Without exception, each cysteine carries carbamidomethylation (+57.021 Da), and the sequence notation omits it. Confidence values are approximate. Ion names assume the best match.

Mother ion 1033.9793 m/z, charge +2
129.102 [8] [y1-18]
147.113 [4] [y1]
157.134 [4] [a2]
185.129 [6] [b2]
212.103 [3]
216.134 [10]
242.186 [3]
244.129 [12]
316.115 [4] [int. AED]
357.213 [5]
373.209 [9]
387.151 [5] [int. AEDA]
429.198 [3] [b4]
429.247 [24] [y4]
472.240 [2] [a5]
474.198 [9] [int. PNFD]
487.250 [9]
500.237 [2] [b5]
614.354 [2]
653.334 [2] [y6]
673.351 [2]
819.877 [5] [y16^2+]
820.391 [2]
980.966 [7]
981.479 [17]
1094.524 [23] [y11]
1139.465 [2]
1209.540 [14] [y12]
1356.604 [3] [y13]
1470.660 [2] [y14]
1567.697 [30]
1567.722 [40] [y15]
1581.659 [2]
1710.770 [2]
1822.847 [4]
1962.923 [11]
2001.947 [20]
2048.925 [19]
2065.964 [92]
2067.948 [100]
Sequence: LAEDAPNFDGPSAESHPGQK
Estimated confidence: near certain, 99%
Modifications: none | Molecular formula: C88H131N25O33 | Monoisotopic mass: 2065.9341 Da | Precursor error: +4.8 ppm | Explained intensity: 31% | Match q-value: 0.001 | Order not fixed by the main ion series: L1-A2, E3-D4, G10-E14, S15-H16, P17-Q19

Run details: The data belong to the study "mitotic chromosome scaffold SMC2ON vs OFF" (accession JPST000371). Sample: Gallus gallus. Sample details: material: mitotic chromosome scaffold; silac mix: SMC2 on versus SMC2 off. Digestion was done with trypsin. Source instrument: LTQ Orbitrap Velos.